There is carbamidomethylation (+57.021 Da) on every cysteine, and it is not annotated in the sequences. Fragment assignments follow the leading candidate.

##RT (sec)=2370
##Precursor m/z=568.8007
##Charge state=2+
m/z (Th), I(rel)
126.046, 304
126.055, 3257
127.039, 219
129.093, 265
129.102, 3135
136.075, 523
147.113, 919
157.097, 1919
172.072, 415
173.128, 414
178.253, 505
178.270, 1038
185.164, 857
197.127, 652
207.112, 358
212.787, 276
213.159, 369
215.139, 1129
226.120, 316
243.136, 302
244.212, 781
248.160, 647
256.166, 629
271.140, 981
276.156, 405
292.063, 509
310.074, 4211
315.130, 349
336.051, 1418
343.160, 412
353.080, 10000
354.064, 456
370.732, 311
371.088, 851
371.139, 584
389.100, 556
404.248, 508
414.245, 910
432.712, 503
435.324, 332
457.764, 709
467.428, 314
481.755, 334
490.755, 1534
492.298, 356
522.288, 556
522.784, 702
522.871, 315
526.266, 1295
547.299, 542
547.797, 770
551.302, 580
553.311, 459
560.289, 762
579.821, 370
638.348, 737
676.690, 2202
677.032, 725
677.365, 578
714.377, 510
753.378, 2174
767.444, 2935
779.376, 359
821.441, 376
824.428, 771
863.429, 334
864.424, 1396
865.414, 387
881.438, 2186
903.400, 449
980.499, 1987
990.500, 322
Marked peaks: 147.11 -> y1 +K, 276.16 -> y2 +E, 404.25 -> y3 +K, 638.35 -> y5 +AY, 753.38 -> y6 +D, 881.44 -> y7 +Q, 980.50 -> y8 +V, 490.76 -> y8²⁺, 157.10 -> b1 +(carb)-I, 256.17 -> b2 +V, 990.50 -> b8, 863.43 -> y7-H2O, 432.71 -> y7-NH3²⁺, 481.76 -> y8-H2O²⁺, 129.10 -> a1, 560.29 -> precursor-NH3²⁺, 315.13 -> int. QDA, 343.16 -> int. VQD, 136.08 -> Y immonium
Match: (carb)-IVQDAYKEK, probability 80%
Measured neutral mass: 1135.587 Da

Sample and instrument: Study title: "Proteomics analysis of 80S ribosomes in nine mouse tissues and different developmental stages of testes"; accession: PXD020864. Taxonomy: Mus musculus. Sample details: material: testis; time: adult; extract: 80S ribosome (monosome) proteins. Digestion of the proteins employed trypsin. Instrument: Orbitrap Fusion Lumos (fragmentation by HCD).